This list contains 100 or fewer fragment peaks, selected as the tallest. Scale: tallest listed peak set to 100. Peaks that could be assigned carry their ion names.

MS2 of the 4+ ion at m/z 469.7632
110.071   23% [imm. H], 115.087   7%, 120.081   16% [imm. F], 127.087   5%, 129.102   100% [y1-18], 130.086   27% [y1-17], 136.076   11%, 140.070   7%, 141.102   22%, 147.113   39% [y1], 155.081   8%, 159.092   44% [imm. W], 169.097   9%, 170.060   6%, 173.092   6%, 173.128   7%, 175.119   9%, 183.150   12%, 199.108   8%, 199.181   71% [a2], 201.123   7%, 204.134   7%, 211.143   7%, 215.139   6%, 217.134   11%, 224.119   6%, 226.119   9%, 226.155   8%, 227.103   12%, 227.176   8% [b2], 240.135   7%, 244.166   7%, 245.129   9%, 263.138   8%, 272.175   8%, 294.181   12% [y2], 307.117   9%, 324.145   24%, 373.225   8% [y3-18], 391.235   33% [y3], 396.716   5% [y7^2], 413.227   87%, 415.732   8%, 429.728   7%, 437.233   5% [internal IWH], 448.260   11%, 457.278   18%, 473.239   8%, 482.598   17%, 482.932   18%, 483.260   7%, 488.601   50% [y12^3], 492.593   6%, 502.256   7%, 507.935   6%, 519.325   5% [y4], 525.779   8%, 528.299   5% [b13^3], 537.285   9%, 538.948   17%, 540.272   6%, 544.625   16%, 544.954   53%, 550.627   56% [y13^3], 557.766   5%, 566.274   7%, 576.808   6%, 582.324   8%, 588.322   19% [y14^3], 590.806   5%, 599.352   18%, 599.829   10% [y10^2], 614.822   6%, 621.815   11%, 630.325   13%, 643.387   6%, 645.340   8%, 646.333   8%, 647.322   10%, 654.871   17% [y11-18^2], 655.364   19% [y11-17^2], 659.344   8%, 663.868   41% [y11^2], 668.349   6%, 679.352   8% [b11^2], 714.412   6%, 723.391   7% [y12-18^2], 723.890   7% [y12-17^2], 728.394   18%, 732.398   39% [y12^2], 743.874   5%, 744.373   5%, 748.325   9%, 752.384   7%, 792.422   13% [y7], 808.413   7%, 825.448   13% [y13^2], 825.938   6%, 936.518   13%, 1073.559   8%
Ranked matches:
1. LIWHQRLHSGEKPFK: 0.99
Mods: none | Precursor mass error: -1.6 ppm | Backbone bonds with an ion: 10 of 14

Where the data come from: Conditions of this sample: run type: standard. Fragmented using HCD. No biological sample was used; the peptides were synthesised.